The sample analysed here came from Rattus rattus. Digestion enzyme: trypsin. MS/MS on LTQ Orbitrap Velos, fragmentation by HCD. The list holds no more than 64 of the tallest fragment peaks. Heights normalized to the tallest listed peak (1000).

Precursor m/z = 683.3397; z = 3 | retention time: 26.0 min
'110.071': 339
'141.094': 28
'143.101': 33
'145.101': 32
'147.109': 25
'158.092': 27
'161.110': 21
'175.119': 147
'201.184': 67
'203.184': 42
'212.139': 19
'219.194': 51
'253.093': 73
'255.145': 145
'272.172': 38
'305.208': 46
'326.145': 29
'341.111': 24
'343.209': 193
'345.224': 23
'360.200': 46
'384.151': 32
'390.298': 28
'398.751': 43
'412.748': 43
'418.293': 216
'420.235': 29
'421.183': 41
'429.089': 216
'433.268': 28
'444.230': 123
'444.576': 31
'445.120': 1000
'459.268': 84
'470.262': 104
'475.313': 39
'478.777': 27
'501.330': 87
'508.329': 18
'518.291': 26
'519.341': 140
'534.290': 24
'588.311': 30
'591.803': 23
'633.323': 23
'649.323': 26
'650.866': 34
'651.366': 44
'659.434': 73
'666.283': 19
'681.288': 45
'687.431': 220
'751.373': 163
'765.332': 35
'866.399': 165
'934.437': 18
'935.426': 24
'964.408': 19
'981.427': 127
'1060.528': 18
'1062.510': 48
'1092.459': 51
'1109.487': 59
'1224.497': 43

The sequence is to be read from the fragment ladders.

Precursor m/z 683.3397, charge 3+, neutral mass 2046.997 Da.

We read the y series from the C-terminus, starting from water plus a proton (19.018):
y1 175.119: +156.101 = R
y3 360.200: +185.081 = possibly A + N, or G + Q (order not shown)
y4 459.268: +99.068 = V
y5 588.311: +129.043 = E
y6 751.373: +163.062 = Y
y7 866.399: +115.026 = D
y8 981.427: +115.028 = perhaps D
y9 1109.487: +128.060 = Q
y10 1224.497: +115.010 = D
End of the y ladder to MH+: 823.51 = a stretch of undetermined residues

b ladder from the N-terminus, baseline proton = 1.007:
b1 418.293: +417.286 = L/I with the terminal +304.21
b2 519.341: +101.048 = T
b4 687.431: +168.090 = possibly A + P (order not shown)

Across the two ladders, b 687.431 to the complement of y 1224.497: 137.08 = H

Combined: [iTRAQ8plex]-LT(168.090 Da)HDQ(115.028 Da)DYEV(185.081 Da)R. These steps give only the mass of each gap. I and L are not distinguished.

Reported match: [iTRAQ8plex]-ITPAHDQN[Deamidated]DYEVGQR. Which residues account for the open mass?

PA accounts for the 168.090 gap (calc. 168.090).
N[Deamidated] accounts for the 115.028 gap (calc. 115.027).
GQ accounts for the 185.081 gap (calc. 185.080).
Peptide mass: 2046.991 Da (calculated).

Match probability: 99%
Peak labels:
y1	175.119
y3	360.200
y4	459.268
y5	588.311
y6	751.373
y7	866.399
y8	981.427
y9	1109.487
y10	1224.497
y11^2	681.288
y13^2	765.332
b1	418.293
b2	519.341
b4	687.431
b5^2	412.748
b6^2	470.262
b7^2	534.290
b8^2	591.803
b9^2	649.323
y1-17	158.092
y8-17	964.408
y9-17	1092.459
b2-18	501.330
a1	390.298
a4	659.434
internal HD	253.093
internal PAHD	421.183
H immonium	110.071
cleaved tag	305.208